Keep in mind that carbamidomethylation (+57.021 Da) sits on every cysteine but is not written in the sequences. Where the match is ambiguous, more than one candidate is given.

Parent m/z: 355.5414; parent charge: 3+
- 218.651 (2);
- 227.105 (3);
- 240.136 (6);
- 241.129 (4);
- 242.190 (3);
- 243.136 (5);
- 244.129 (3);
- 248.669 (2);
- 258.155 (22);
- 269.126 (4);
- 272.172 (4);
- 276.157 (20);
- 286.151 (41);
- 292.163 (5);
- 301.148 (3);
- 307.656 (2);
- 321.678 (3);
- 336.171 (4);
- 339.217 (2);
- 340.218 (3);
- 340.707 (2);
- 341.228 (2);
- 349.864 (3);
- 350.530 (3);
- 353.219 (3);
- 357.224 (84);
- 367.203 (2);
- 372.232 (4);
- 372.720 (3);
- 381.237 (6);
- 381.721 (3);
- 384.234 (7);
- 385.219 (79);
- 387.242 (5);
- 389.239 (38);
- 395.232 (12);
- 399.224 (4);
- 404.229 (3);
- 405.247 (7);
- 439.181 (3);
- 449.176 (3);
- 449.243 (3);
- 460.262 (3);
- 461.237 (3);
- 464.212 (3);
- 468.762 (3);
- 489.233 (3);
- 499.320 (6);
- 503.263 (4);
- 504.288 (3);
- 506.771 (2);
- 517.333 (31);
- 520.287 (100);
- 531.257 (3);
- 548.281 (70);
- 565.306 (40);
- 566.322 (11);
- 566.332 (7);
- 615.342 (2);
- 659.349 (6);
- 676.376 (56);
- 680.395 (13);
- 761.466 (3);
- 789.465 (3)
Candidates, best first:
- REVYKLEK - confident, 99%
Modifications: none
Calculated mass: 1063.6026 Da
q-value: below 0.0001
Measured neutral mass: 1063.602 Da
Peak assignments:
a(2)	258.16
b(2)-NH3	269.13
y(2)	276.16
b(2)	286.15
YK internal	292.16
y(5)^2	340.71
prec-NH3^3	349.86
a(3)	357.22
b(3)-H2O	367.20
y(6)-NH3^2	381.72
b(3)	385.22
y(3)	389.24
b(6)^2	395.23
YKL internal	405.25
y(4)-H2O	499.32
y(4)	517.33
a(4)	520.29
b(4)-NH3	531.26
b(4)	548.28
b(5)-NH3	659.35
b(5)	676.38
y(5)	680.40
a(6)	761.47
b(6)	789.47

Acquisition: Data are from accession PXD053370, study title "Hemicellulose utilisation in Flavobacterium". Derived from Flavobacterium sp. F52. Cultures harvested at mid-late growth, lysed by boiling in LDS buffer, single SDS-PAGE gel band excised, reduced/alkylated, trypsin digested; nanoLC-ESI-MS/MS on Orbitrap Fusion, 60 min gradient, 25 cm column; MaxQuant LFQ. Recorded for this sample: strain: DSM2064 (UW101); material: whole cells; medium: minimal A medium with glucose. The proteins underwent trypsin digestion. Instrument = Orbitrap Fusion.